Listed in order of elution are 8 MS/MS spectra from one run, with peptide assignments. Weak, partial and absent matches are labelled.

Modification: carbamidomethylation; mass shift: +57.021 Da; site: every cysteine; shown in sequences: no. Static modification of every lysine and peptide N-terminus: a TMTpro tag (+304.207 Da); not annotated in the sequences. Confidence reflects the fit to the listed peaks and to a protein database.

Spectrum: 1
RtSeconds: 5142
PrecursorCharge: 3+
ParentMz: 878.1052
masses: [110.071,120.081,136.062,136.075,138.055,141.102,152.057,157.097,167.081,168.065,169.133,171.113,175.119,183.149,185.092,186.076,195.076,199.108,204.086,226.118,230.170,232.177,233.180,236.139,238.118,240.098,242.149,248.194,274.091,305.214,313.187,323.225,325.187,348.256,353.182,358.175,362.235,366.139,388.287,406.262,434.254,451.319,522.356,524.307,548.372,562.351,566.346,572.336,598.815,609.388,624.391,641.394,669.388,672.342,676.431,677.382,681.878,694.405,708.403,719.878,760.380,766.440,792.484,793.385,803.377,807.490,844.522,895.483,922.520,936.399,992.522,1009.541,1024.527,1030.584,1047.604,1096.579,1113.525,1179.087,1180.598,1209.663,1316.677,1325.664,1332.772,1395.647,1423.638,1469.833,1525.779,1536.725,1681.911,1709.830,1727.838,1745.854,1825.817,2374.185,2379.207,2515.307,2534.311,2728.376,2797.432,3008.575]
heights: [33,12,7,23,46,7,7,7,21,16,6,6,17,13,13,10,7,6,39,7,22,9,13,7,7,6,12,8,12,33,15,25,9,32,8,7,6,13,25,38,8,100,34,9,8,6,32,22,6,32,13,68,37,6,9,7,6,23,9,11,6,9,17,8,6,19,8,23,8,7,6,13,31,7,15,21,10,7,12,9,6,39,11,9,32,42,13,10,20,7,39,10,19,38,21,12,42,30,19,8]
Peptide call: SRSLS[Phospho]ESYELSSDLQDK
ID confidence: 0.35
Other candidates: SRSLSES[Phospho]YELSSDLQDK (prob. 0.30); SRS[Phospho]LSESYELSSDLQDK (prob. 0.25); S[Phospho]RSLSESYELSSDLQDK (prob. 0.05)
The doubt is over which residue is modified.
Annotation (first sequence): [(451.32, "y1"), (566.35, "y2"), (694.41, "y3"), (807.49, "y4"), (922.52, "y5"), (1009.54, "y6"), (1096.58, "y7"), (1209.66, "y8"), (1423.64, "b9"), (1536.73, "b10"), (1825.82, "b13"), (677.38, "y3-NH3"), (992.52, "y6-NH3"), (1113.53, "b7-H2O"), (598.82, "b8-H3PO4^2"), (1325.66, "b9-H3PO4"), (719.88, "b10-H3PO4^2"), (1525.78, "b11-H3PO4"), (803.38, "b11-H2O^2"), (1727.84, "b13-H3PO4"), (1395.65, "a9"), (136.08, "immonium Y"), (305.21, "whole tag")]

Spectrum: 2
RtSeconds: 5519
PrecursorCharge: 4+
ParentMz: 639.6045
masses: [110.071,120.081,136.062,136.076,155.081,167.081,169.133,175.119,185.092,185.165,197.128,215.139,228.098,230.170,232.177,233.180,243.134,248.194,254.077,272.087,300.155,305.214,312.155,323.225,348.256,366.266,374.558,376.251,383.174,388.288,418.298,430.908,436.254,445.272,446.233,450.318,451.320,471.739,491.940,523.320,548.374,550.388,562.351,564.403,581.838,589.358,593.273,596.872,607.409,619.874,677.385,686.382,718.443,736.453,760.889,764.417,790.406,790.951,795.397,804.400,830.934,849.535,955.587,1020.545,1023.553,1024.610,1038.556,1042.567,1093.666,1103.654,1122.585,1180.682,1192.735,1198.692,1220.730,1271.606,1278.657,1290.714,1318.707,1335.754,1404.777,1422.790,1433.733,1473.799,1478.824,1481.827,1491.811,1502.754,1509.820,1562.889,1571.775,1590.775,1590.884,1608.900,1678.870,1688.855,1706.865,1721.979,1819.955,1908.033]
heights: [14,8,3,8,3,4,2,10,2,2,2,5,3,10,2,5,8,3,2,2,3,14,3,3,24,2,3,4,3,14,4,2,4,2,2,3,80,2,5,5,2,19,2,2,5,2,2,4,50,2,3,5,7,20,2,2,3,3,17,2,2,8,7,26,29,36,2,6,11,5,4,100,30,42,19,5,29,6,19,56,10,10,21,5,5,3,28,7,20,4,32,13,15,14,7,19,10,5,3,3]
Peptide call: MSKS[Phospho]PVDSSVLEGVK
ID confidence: 0.98
Annotation: [(451.32, "y1"), (550.39, "y2"), (607.41, "y3"), (736.45, "y4"), (849.54, "y5"), (436.25, "b1"), (955.59, "b3"), (1122.59, "b4"), (1318.71, "b6"), (1433.73, "b7"), (760.89, "b8^2"), (804.40, "b9^2"), (1706.87, "b10"), (1819.96, "b11"), (718.44, "y4-H2O"), (1024.61, "b4-H3PO4"), (1220.73, "b6-H3PO4"), (1335.75, "b7-H3PO4"), (1422.79, "b8-H3PO4"), (1502.75, "b8-H2O"), (1509.82, "b9-H3PO4"), (1590.78, "b9-NH3"), (795.40, "b9-H2O^2"), (1608.90, "b10-H3PO4"), (1688.86, "b10-H2O"), (1721.98, "b11-H3PO4"), (1908.03, "b13-H3PO4"), (1290.71, "a6"), (1678.87, "a10"), (169.13, "internal PV-CO"), (197.13, "internal PV"), (215.14, "internal LE-CO"), (243.13, "internal LE"), (300.16, "internal LEG"), (312.16, "internal PVD"), (305.21, "whole tag")]

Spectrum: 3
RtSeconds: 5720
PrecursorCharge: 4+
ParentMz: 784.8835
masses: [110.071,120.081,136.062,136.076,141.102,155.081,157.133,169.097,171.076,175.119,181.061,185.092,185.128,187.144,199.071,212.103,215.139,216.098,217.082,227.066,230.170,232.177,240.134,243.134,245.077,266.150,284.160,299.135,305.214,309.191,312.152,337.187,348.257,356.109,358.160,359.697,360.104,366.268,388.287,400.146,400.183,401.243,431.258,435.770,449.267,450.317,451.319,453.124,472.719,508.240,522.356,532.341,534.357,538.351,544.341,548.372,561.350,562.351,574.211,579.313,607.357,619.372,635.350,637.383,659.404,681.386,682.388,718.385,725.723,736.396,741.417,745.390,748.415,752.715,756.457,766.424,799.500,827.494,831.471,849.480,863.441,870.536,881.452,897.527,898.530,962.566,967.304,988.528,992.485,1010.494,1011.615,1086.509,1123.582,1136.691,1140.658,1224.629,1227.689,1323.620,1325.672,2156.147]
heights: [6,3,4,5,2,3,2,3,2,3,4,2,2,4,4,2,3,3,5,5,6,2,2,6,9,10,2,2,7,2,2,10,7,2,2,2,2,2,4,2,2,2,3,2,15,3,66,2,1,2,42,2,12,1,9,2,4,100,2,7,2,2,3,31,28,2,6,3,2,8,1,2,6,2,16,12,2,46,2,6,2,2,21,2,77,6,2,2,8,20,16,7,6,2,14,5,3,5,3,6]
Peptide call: GSLPPAALESS[Phospho]DSTNTTIEDEDAK
ID confidence: 0.40
Other candidates: GSLPPAALESSDS[Phospho]TNTTIEDEDAK (prob. 0.40); GSLPPAALESSDST[Phospho]NTTIEDEDAK (prob. 0.15)
The doubt is over which residue is modified.
Annotation (first sequence): [(451.32, "y1"), (522.36, "y2"), (637.38, "y3"), (766.42, "y4"), (881.45, "y5"), (1010.49, "y6"), (1123.58, "y7"), (1224.63, "y8"), (1325.67, "y9"), (449.27, "b2"), (562.35, "b3"), (659.40, "b4"), (756.46, "b5"), (827.49, "b6"), (898.53, "b7"), (1011.62, "b8"), (1140.66, "b9"), (1227.69, "b10"), (619.37, "y3-H2O"), (748.42, "y4-H2O"), (863.44, "y5-H2O"), (992.49, "y6-H2O"), (431.26, "b2-H2O"), (544.34, "b3-H2O"), (534.36, "a3"), (799.50, "a6"), (870.54, "a7"), (141.10, "internal PA-CO"), (157.13, "internal AL-CO"), (169.10, "internal PA"), (185.13, "internal AL"), (187.14, "internal TI-CO"), (199.07, "internal ES-H2O"), (215.14, "internal TI"), (216.10, "internal TN"), (217.08, "internal ES"), (227.07, "internal ED-H2O"), (240.13, "internal PAA"), (243.13, "internal LE"), (245.08, "internal ED"), (266.15, "internal PPA"), (337.19, "internal PPAA"), (358.16, "internal IED"), (360.10, "internal DED"), (579.31, "internal PPAALE"), (305.21, "whole tag")]

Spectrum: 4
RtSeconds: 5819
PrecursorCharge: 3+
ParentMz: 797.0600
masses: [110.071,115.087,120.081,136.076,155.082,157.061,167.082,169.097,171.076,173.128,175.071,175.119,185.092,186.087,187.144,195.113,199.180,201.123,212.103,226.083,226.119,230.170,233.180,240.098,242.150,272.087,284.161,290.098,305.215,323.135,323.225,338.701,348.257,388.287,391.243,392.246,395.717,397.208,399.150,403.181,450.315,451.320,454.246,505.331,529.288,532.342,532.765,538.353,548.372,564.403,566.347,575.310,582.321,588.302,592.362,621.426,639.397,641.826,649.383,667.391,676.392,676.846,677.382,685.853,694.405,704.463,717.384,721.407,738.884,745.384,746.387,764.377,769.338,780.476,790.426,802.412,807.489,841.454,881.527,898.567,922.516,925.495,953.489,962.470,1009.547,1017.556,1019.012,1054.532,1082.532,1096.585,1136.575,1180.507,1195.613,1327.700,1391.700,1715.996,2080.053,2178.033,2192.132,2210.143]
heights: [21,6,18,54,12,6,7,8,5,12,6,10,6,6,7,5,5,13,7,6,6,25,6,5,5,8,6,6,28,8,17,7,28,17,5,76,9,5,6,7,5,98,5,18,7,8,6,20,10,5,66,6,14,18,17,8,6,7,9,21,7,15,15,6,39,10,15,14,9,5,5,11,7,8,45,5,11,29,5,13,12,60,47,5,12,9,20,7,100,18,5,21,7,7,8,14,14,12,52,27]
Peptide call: SLSES[Phospho]YELSSDLQDK
ID confidence: 0.99
Annotation: [(451.32, "y1"), (566.35, "y2"), (694.41, "y3"), (807.49, "y4"), (922.52, "y5"), (1009.55, "y6"), (1096.59, "y7"), (392.25, "b1"), (505.33, "b2"), (592.36, "b3"), (721.41, "b4"), (1180.51, "b7"), (676.39, "y3-H2O"), (677.38, "y3-NH3"), (338.70, "y3-H2O^2"), (790.43, "b5-H3PO4"), (953.49, "b6-H3PO4"), (1082.53, "b7-H3PO4"), (1195.61, "b8-H3PO4"), (157.06, "internal SS-H2O"), (173.13, "internal LS-CO"), (175.07, "internal SS"), (201.12, "internal LS"), (242.15, "internal LQ"), (272.09, "internal SSD-H2O"), (290.10, "internal SSD"), (403.18, "internal LSSD"), (136.08, "immonium Y"), (305.22, "whole tag")]

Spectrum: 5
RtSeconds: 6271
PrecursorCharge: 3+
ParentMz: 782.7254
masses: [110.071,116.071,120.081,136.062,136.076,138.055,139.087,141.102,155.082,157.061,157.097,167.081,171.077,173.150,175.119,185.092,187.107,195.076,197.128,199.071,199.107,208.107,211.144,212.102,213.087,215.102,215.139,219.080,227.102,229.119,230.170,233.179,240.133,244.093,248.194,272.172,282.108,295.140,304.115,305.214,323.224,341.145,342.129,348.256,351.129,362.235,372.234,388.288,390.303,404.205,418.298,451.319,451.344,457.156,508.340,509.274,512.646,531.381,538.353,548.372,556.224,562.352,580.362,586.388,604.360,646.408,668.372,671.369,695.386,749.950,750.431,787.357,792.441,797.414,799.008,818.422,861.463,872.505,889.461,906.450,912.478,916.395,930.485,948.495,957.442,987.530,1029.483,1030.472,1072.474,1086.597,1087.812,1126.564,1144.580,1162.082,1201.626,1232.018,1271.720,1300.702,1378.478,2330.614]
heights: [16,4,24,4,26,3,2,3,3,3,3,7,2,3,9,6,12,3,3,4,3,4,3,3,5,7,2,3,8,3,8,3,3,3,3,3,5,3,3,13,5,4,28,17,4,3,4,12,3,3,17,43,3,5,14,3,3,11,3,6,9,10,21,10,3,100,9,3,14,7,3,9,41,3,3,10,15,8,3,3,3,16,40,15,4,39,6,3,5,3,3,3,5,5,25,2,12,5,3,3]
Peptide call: LLDPEDVDVSS[Phospho]PDEK
ID confidence: 0.95
Annotation: [(451.32, "y1"), (580.36, "y2"), (695.39, "y3"), (792.44, "y4"), (418.30, "b1"), (531.38, "b2"), (646.41, "b3"), (872.51, "b5"), (987.53, "b6"), (1086.60, "b7"), (1201.63, "b8"), (1300.70, "b9"), (562.35, "y2-H2O"), (861.46, "y5-H3PO4"), (948.50, "y6-H3PO4"), (390.30, "a1"), (185.09, "internal DP-CO"), (187.11, "internal VS"), (199.11, "internal PE-CO"), (213.09, "internal DP"), (215.10, "internal DV"), (227.10, "internal PE"), (229.12, "internal LD"), (342.13, "internal DPE"), (457.16, "internal DPED"), (556.22, "internal PEDVD"), (305.21, "whole tag")]

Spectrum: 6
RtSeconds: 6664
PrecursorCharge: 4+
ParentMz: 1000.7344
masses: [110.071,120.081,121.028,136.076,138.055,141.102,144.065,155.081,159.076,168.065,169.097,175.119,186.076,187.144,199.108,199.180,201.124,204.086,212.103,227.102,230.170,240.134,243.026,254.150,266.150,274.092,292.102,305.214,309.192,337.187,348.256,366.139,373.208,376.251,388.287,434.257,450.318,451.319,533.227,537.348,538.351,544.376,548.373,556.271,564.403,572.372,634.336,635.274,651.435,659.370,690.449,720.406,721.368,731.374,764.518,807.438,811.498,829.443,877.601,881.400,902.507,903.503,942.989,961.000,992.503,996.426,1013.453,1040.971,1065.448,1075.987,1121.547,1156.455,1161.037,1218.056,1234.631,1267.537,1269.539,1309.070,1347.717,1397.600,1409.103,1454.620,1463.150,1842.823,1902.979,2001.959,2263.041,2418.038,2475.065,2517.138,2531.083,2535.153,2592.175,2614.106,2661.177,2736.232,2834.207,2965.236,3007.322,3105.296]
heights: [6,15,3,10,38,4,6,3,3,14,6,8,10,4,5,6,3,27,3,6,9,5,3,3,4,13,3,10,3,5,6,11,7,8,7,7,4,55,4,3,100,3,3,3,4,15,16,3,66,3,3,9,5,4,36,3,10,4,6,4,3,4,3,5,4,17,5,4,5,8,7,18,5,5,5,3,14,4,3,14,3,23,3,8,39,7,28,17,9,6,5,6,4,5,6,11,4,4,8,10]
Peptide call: EAESCDCLQGFQLTHS[Phospho]LGGGTGSGMGTLLISK
ID confidence: 0.60
Other candidates: EAESCDCLQGFQLTHSLGGGT[Phospho]GSGMGTLLISK (prob. 0.15); EAESCDCLQGFQLTHSLGGGTGS[Phospho]GMGTLLISK (prob. 0.15); EAESCDCLQGFQLTHSLGGGTGSGMGT[Phospho]LLISK (prob. 0.05)
The doubt is over which residue is modified.
Annotation (first sequence): [(451.32, "y1"), (538.35, "y2"), (651.44, "y3"), (764.52, "y4"), (877.60, "y5"), (434.26, "b1"), (634.34, "b3"), (721.37, "b4"), (881.40, "b5"), (996.43, "b6"), (1156.46, "b7"), (1269.54, "b8"), (1397.60, "b9"), (1454.62, "b10"), (1842.82, "b13"), (1040.97, "b15^2"), (2418.04, "b18"), (2475.07, "b19"), (2834.21, "b24"), (2965.24, "b25"), (2263.04, "b17-H3PO4"), (2535.15, "b21-H3PO4"), (2592.18, "b22-H3PO4"), (2736.23, "b24-H3PO4"), (1409.10, "b24-NH3^2"), (3105.30, "b27-H2O"), (159.08, "internal GT"), (201.12, "internal IS"), (110.07, "immonium H"), (120.08, "immonium F"), (305.21, "whole tag")]

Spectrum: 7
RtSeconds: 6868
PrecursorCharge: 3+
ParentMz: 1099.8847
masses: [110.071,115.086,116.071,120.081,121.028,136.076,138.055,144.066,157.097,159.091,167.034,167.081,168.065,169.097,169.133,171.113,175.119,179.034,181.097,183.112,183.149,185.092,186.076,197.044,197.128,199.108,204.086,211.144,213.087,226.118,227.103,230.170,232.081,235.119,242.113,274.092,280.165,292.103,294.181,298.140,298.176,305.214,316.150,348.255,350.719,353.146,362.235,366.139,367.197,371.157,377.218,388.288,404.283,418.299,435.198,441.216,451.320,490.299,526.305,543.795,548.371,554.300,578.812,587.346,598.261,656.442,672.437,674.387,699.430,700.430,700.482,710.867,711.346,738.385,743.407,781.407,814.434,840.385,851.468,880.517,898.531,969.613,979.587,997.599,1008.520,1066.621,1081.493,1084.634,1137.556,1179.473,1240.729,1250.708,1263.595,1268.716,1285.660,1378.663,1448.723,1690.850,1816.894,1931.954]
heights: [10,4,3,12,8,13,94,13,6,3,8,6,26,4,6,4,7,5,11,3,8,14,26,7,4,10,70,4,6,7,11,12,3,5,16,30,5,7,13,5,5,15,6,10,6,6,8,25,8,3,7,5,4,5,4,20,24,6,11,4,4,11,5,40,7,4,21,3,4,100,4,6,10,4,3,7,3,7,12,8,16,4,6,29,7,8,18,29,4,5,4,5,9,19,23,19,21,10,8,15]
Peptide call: GPQLPTVSPSPPVM[Oxidation]IPTVPHAEYIEGS[Phospho]P
ID confidence: 0.90
Annotation: [(116.07, "y1"), (1179.47, "y10"), (362.24, "b1"), (587.35, "b3"), (700.43, "b4"), (898.53, "b6"), (997.60, "b7"), (1084.63, "b8"), (1268.72, "b10"), (185.09, "y2-H3PO4"), (242.11, "y3-H3PO4"), (371.16, "y4-H3PO4"), (1081.49, "y10-H3PO4"), (1378.66, "y13-H3PO4"), (1931.95, "y18-H3PO4"), (880.52, "b6-H2O"), (979.59, "b7-H2O"), (1066.62, "b8-H2O"), (1250.71, "b10-H2O"), (672.44, "a4"), (1240.73, "a10"), (280.17, "internal PTV-H2O"), (294.18, "internal PPV"), (298.18, "internal PTV"), (435.20, "internal PHAE"), (441.22, "internal PPVM[Oxidation]"), (554.30, "internal PPVM[Oxidation]I"), (598.26, "internal PHAEY"), (711.35, "internal PHAEYI"), (110.07, "immonium H"), (136.08, "immonium Y"), (305.21, "whole tag")]

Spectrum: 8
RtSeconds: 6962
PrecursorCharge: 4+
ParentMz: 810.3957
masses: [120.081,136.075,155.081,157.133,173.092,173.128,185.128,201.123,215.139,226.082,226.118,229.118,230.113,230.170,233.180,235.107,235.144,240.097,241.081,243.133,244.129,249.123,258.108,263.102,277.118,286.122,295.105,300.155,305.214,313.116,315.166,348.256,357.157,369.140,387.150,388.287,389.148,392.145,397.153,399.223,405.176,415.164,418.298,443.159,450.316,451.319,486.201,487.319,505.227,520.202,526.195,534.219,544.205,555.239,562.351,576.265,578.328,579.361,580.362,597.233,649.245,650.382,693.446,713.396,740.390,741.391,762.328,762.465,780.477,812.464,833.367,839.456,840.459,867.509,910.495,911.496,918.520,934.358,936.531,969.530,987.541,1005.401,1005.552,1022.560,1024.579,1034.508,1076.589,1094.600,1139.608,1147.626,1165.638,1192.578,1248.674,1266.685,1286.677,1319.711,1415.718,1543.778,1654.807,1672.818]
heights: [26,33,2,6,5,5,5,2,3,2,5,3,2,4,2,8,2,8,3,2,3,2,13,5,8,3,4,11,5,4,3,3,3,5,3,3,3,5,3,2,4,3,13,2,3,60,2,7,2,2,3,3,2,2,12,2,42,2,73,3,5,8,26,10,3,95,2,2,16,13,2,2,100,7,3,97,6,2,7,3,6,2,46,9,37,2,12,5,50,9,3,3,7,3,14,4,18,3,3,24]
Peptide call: LCYVALDFEQEMATAASS[Phospho]SSLEK
ID confidence: 0.95
Annotation: [(451.32, "y1"), (580.36, "y2"), (693.45, "y3"), (780.48, "y4"), (867.51, "y5"), (1034.51, "y6"), (1192.58, "y8"), (418.30, "b1"), (578.33, "b2"), (741.39, "b3"), (840.46, "b4"), (911.50, "b5"), (1024.58, "b6"), (1139.61, "b7"), (1286.68, "b8"), (1415.72, "b9"), (1543.78, "b10"), (1672.82, "b11"), (562.35, "y2-H2O"), (762.47, "y4-H2O"), (936.53, "y6-H3PO4"), (1094.60, "y8-H3PO4"), (1165.64, "y9-H3PO4"), (1266.69, "y10-H3PO4"), (1654.81, "b11-H2O"), (713.40, "a3"), (812.46, "a4"), (155.08, "internal AT-H2O"), (157.13, "internal AL-CO"), (173.09, "internal AT"), (173.13, "internal SL-CO"), (185.13, "internal AL"), (201.12, "internal SL"), (215.14, "internal LE-CO"), (226.12, "internal ATA-H2O"), (229.12, "internal LD"), (230.11, "internal AAS"), (235.11, "internal DF-CO"), (240.10, "internal EQ-H2O"), (243.13, "internal LE"), (244.13, "internal ATA"), (249.12, "internal FE-CO"), (258.11, "internal EQ"), (263.10, "internal DF"), (277.12, "internal FE"), (300.16, "internal ALD"), (315.17, "internal ATAA"), (369.14, "internal EQE-H2O"), (387.15, "internal EQE"), (389.15, "internal QEM"), (392.15, "internal DFE"), (399.22, "internal VALD"), (405.18, "internal FEQ"), (505.23, "internal LDFE"), (520.20, "internal DFEQ"), (534.22, "internal FEQE"), (120.08, "immonium F"), (136.08, "immonium Y"), (305.21, "whole tag")]

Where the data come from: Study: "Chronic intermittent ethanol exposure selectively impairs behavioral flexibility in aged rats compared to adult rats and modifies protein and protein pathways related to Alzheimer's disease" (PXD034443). The biological material was derived from Rattus norvegicus. The proteins had been digested by trypsin. Mass spectrometer: Q Exactive HF.